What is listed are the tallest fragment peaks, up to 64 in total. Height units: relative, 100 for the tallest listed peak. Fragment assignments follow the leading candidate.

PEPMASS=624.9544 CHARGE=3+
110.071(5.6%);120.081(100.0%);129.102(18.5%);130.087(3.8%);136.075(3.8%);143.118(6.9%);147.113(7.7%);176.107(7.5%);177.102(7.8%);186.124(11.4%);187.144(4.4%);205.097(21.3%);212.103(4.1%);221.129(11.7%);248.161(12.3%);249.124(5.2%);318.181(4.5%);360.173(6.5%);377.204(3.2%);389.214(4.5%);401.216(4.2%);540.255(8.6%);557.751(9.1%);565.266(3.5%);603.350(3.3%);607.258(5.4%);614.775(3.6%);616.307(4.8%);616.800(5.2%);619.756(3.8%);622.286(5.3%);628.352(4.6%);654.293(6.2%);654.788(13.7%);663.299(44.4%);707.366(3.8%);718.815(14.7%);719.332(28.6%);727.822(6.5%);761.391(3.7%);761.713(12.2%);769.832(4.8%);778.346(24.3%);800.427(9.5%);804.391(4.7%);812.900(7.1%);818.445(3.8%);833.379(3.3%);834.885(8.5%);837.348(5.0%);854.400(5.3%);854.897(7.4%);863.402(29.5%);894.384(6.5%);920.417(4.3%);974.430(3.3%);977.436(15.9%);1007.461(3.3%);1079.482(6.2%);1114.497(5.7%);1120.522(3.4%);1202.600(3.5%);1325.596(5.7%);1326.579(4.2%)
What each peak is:
y1 +K: 147.11
y2 +T: 248.16
y3 +E: 377.20
y5 +GM: 565.27
y6 +G: 622.29
y7 +P: 719.33
y7 2+: 360.17
y8 +N: 833.38
y9 +S: 920.42
y10 +G: 977.44
y11 +H: 1114.50
y11 2+: 557.75
y12 2+ +N: 614.78
y13 +P: 1325.60
y13 2+: 663.30
y14 2+ +E: 727.82
y15 2+ +T: 778.35
y16 2+ +L: 834.89
y17 2+ +G: 863.40
b2 +FG: 205.10
b3 +L: 318.18
y1-H2O: 129.10
y1-NH3: 130.09
y13-H2O 2+: 654.29
y13-NH3 2+: 654.79
y14-H2O 2+: 718.82
y15-NH3 2+: 769.83
y17-H2O 2+: 854.40
b4-H2O: 401.22
a2: 177.10
internal PN: 212.10
internal PNHGSN: 607.26
immonium H: 110.07
immonium F: 120.08
y17-H2O 2+ isotope: 854.90
Putative peptide: FGLTEPNHGSNPGGMETK [90%]
Molecular formula: C79H121N23O28S
Protein match: Glutaryl-CoA dehydrogenase (Celly_1694, F0RAW2)
Position in protein: 136-153
Peptide ends: one end was not made by the enzyme
Residues whose order the peaks leave open: G14-M15

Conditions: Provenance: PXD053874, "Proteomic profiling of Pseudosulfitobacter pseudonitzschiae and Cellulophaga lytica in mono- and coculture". Organisms in this study: Cellulophaga lytica and Pseudosulfitobacter pseudonitzschiae. Conditions of this sample: material: cells from agar colonies; medium: RMAR agar (1.2% agar). Enzyme: trypsin. Acquisition: HCD on Orbitrap Exploris 480.